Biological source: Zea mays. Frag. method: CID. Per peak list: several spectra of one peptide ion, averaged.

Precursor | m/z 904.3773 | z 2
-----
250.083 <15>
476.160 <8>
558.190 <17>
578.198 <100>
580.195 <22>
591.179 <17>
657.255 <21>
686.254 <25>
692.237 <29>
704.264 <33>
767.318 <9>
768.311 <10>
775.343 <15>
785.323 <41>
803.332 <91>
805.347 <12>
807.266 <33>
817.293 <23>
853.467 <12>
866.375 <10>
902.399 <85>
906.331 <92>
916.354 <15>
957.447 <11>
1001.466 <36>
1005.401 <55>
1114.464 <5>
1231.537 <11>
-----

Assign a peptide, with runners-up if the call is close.
SSDGEDLVVVDNPC(cam)AC(cam)A [99%]

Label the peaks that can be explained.
- 250.083: y2
- 476.160: b5
- 578.198: y5
- 591.179: b6
- 686.254: b7-H2O
- 692.237: y6
- 704.264: b7
- 775.343: a8
- 785.323: b8-H2O
- 803.332: b8
- 807.266: y7
- 902.399: b9
- 906.331: y8
- 1001.466: b10
- 1005.401: y9

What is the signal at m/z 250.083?
Ion: y2. m/z: 250.083. Corresponds to the last 2 residues (CA), charge 1+.

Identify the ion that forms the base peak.
m/z 578.198 = y5; the last 5 residues (PCACA), charge 1+.

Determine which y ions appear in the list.
y2, y5, y6, y7, y8 and y9.

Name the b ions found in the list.
b5, b6, b7, b8, b9 and b10.